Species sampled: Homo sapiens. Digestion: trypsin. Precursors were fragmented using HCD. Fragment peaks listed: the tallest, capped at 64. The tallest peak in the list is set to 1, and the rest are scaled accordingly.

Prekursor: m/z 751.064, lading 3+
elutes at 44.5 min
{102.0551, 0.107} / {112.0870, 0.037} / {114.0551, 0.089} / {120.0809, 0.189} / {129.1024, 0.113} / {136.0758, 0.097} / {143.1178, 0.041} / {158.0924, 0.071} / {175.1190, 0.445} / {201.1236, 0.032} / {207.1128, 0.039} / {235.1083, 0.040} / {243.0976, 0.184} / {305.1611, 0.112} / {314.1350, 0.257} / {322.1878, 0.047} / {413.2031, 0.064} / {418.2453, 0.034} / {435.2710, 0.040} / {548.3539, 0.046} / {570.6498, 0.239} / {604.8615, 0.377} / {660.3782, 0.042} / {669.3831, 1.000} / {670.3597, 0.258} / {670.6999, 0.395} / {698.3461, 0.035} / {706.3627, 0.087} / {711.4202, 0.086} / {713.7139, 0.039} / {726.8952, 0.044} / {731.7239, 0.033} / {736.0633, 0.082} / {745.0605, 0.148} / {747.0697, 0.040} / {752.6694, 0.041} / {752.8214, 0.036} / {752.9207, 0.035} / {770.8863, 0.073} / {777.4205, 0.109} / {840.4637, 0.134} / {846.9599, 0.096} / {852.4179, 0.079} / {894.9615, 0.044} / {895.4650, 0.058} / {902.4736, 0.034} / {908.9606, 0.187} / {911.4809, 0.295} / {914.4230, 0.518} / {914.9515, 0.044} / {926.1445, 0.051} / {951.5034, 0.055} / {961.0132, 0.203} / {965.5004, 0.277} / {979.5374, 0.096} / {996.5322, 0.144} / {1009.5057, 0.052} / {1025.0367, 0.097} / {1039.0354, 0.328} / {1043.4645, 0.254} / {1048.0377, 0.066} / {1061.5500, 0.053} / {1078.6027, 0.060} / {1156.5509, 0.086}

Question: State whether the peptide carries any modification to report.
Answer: Yes, the peptide bears acetylation on the N-terminus.

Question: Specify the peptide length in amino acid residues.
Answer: The peptide has 18 residues.

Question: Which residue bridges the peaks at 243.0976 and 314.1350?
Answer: The observed gap, 71.0374, agrees with the residue mass of alanine (A), 71.0371.

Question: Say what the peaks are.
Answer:
- y1 +R, 175.12
- y2 +F, 322.19
- y3 +L, 435.27
- y4 +L, 548.35
- y5 +Y, 711.42
- y6 +E, 840.46
- y9²⁺ +LVR, 604.86
- y10²⁺ +E, 669.38
- y11²⁺ +D, 726.90
- y12²⁺ +T, 777.42
- b1 +(+42.01)-A, 114.06
- b2 +E, 243.10
- b3 +A, 314.14
- b4 +V, 413.20
- b6 +ER, 698.35
- b8 +TD, 914.42
- b9 +E, 1043.46
- b10 +L, 1156.55
- b12²⁺ +VR, 706.36
- b13²⁺ +E, 770.89
- b14²⁺ +Y, 852.42
- b15²⁺ +L, 908.96
- b16²⁺ +L, 965.50
- b17²⁺ +F, 1039.04
- y1-NH3, 158.09
- y2-NH3, 305.16
- y3-NH3, 418.25
- y7-NH3, 979.54
- y8-NH3, 1078.60
- y10-H2O²⁺, 660.38
- y13-NH3²⁺, 846.96
- y14-NH3²⁺, 911.48
- y15-NH3²⁺, 961.01
- y16-NH3²⁺, 996.53
- prec-H2O³⁺, 745.06
- imm. E, 102.06
- imm. R-NH3, 112.09
- imm. F, 120.08
- imm. Y, 136.08

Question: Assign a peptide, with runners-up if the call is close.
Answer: (+42.01)-AEAVERTDELVREYLLFR
Estimated confidence: 0.99
Alternative assignments: n/a

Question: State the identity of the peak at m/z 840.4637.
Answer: m/z: 840.4637 | Ion: y6 | Description: the last 6 residues (EYLLFR), charge 1+